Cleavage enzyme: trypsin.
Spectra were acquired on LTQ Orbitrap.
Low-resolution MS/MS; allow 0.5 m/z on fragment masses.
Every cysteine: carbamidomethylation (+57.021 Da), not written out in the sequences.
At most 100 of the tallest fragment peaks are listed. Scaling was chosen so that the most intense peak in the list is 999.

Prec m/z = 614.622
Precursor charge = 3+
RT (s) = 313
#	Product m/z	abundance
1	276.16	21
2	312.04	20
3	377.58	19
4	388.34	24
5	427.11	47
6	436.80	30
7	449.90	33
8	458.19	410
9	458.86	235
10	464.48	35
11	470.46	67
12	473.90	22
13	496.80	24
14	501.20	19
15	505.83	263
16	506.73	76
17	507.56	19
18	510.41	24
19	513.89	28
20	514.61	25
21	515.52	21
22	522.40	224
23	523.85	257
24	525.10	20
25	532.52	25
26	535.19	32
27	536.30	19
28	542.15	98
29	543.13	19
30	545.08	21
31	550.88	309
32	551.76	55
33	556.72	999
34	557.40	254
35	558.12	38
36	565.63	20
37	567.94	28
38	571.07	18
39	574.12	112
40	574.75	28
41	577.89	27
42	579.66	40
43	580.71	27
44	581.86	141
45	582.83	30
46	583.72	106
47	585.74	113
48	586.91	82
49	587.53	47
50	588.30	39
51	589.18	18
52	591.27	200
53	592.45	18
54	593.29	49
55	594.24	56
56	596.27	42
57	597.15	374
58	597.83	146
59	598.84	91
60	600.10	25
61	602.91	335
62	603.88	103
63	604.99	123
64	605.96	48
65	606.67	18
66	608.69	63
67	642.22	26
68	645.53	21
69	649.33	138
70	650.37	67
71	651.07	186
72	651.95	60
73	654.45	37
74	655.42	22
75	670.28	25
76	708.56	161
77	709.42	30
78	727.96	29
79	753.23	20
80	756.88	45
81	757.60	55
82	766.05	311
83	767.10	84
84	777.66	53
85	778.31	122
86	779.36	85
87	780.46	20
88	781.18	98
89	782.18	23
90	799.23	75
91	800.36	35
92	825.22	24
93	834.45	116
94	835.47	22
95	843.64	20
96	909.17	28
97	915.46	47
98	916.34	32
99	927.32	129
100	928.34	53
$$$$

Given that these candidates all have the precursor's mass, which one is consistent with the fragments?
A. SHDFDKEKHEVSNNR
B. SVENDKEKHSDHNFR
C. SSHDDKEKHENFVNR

C
Matched b and y ions per candidate: 4 for A, 6 for B and 24 for C.

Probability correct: 99%
Interpreted peaks: b_3 312.04 | b_4 427.11 | y_7^2 458.19 | y_8^2 522.40 | b_9-H2O^2 523.85 | y_4 535.19 | b_5 542.15 | b_5 M+1 543.13 | y_13^3 or b_14^3 556.72 | y_14^3 585.74 | b_10^2 597.15 | y_5 649.33 | y_5 M+1 650.37 | y_10^2 651.07 | b_6 670.28 | y_11^2 708.56 | y_12^2 766.05 | y_6 778.31 | b_7 799.23 | b_7 M+1 800.36 | y_13^2 or b_14^2 834.45 | y_7 915.46 | y_7 M+1 916.34 | b_8 927.32 | b_8 M+1 928.34